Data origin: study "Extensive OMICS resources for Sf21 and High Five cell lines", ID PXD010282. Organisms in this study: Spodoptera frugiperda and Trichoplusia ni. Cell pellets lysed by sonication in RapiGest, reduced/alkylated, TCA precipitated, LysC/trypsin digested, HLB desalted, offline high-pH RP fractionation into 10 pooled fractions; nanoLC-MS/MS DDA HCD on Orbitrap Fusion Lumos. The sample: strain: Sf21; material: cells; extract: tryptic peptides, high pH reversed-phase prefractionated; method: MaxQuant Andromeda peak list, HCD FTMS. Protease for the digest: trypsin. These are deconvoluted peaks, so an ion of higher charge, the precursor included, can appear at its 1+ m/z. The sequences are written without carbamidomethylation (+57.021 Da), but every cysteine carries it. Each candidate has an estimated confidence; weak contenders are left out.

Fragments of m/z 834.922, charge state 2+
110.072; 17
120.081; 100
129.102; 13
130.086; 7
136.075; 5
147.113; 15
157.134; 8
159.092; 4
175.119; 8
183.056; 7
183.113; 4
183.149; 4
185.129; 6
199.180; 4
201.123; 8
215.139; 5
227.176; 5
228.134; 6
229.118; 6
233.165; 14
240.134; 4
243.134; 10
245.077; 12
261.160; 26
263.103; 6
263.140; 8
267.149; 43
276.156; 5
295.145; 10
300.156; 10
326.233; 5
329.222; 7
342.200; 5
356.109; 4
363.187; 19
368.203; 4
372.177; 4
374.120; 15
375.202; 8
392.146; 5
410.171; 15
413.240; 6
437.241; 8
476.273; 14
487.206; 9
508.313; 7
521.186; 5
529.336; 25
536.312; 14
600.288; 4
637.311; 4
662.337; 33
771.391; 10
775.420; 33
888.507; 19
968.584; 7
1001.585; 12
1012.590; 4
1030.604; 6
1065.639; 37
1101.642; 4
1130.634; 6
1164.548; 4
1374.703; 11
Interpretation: FFDEELILGELSEK [firm]
Mods: none
Monoisotopic mass: 1667.8294 Da
Cleavages seen: 11 of 13
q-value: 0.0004
Order not shown by the fragments: G9-E10
Matched peaks: imm F 120.081 | y1-H2O 129.102 | y1-NH3 130.086 | y1 147.113 | int LS-H2O 183.113 | int LI-CO 199.180 | int LS 201.123 | int EL-CO 215.139 | int LI 227.176 | int EL 243.134 | int DE 245.077 | int FD 263.103 | a2 267.149 | y2 276.156 | b2 295.145 | int LGE 300.156 | int DEE-H2O 356.109 | y3 363.187 | int EEL 372.177 | int DEE 374.120 | int FDE 392.146 | b3 410.171 | int ILGE 413.240 | y4 476.273 | int DEEL 487.206 | int FDEE 521.186 | y6 662.337 | y7 775.420 | y8 888.507 | y9 1001.585 | y10 1130.634 | y12 1374.703